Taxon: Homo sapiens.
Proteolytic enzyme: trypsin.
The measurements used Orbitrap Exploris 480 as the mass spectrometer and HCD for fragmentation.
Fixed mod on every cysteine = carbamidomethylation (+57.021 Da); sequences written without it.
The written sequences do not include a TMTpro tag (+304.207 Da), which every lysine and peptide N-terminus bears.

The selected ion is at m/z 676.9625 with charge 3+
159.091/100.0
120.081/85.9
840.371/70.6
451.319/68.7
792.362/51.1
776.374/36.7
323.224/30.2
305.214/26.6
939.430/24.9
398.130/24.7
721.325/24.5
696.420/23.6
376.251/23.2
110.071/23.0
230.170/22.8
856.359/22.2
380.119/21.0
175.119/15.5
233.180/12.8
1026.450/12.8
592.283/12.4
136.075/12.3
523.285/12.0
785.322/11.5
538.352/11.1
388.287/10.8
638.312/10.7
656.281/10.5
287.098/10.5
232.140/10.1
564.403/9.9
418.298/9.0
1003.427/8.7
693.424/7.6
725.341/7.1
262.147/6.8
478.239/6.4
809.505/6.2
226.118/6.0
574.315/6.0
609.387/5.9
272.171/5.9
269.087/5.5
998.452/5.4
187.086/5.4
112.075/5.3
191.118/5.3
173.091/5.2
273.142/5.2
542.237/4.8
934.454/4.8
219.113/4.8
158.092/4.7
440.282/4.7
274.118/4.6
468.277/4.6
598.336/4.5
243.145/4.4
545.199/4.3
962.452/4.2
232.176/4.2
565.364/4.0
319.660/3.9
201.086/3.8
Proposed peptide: AM[+15.9949]DSDWFAENYM[+15.9949]GR [0.99]
Theoretical neutral mass: 2027.8678 Da | Bond coverage: 12 of 13 | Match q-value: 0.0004 | Measured neutral mass: 2027.866 Da | Stretches of unproven order: Y11-M12
Peak labels: imm. F = 120.08; imm. Y = 136.08; y1-17 = 158.09; imm. W = 159.09; internal AE-28 = 173.09; y1 = 175.12; internal FA-28 = 191.12; internal AE = 201.09; internal FA = 219.11; y2 = 232.14; intact tag = 305.21; b1 = 376.25; y4-64 = 478.24; b2 = 523.29; y4 = 542.24; b3-64 = 574.32; y5-64 = 592.28; b3 = 638.31; y5 = 656.28; y6-64 = 721.33; b4 = 725.34; b5-64 = 776.37; y6 = 785.32; y7-64 = 792.36; b5 = 840.37; y7 = 856.36; y8-64 = 939.43; b6-64 = 962.45; a6 = 998.45; y8 = 1003.43; b6 = 1026.45